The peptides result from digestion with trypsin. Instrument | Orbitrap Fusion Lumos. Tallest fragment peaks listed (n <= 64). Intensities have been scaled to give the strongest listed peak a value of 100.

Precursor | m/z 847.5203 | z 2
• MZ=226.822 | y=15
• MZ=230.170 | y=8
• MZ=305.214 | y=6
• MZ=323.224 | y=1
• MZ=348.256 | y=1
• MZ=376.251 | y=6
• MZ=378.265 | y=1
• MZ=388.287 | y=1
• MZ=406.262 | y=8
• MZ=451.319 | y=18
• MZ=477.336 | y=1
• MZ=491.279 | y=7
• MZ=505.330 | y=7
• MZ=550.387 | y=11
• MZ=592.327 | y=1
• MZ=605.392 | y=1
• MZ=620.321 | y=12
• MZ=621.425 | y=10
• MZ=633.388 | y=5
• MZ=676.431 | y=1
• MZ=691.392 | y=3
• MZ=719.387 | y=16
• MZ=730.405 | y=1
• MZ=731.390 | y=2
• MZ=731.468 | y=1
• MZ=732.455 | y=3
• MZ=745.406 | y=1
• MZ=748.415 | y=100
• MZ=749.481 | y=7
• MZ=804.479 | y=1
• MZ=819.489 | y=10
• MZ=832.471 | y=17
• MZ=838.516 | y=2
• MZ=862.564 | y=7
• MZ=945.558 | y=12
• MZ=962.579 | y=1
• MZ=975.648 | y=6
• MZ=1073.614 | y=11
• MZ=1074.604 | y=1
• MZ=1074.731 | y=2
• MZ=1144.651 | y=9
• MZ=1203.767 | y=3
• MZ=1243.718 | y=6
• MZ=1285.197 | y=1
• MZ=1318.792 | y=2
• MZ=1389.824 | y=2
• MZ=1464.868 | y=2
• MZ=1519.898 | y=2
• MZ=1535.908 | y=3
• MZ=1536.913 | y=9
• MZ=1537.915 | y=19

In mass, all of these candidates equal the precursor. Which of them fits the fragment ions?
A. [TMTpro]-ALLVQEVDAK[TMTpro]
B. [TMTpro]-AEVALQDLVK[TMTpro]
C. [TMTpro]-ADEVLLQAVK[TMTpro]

(C)

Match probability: 0.99
Interpreted peaks:
m/z 451.319: y1
m/z 832.471: b5
m/z 719.387: b4
m/z 620.321: b3
m/z 945.558: b6
m/z 550.387: y2
m/z 1073.614: b7
m/z 621.425: y3
m/z 1144.651: b8
m/z 491.279: b2
m/z 749.481: y4
m/z 862.564: y5
m/z 305.214: tag ion
m/z 975.648: y6
m/z 376.251: b1
m/z 1243.718: b9
m/z 691.392: a4
m/z 732.455: y4-NH3
m/z 1203.767: y8
m/z 838.516: precursor-H2O(2+)
m/z 1318.792: y9
m/z 804.479: a5
m/z 592.327: a3
m/z 731.468: y4-H2O
m/z 348.256: a1